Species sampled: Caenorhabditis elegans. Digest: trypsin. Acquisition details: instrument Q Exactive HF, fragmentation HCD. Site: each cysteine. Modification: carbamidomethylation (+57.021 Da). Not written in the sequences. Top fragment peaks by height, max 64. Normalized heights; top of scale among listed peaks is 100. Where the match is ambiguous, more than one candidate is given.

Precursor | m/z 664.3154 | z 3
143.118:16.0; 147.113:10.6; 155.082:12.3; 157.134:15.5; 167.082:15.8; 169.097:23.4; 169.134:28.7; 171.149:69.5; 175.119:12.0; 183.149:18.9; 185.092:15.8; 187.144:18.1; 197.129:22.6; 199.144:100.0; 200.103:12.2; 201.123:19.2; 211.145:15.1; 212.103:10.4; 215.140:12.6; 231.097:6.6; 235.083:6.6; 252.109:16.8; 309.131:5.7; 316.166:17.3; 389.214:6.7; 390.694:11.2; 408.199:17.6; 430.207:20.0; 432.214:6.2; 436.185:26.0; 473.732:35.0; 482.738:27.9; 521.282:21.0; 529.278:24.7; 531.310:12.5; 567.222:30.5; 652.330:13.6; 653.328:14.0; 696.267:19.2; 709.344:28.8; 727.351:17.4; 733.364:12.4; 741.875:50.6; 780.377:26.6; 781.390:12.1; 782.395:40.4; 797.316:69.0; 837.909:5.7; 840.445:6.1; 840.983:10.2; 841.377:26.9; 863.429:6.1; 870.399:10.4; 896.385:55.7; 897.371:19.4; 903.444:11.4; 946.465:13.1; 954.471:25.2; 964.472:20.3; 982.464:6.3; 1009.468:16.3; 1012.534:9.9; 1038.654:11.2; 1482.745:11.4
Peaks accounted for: 147.113 y1, 235.083 b2-NH3, 252.109 b2, 309.131 b3, 390.694 b8^2, 408.199 b4, 432.214 b9-H2O^2, 436.185 y3, 482.738 b10-H2O^2, 521.282 b5, 567.222 y4, 696.267 y5, 709.344 b7, 780.377 b8, 797.316 y6, 896.385 y7, 964.472 b10-H2O, 1009.468 y8
Leading candidate: NHGVLMGATTLVTEMCEK
Estimated probability: 99%
Alternative assignments: none
Mods: only the fixed ones | Calculated mass: 1989.9322 Da | Bonds covered: 13 of 17 | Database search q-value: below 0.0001 | Protein match: AP-1 complex subunit gamma (apg-1, Q8WQB3) | Protein positions: 209-226 | Species: Caenorhabditis elegans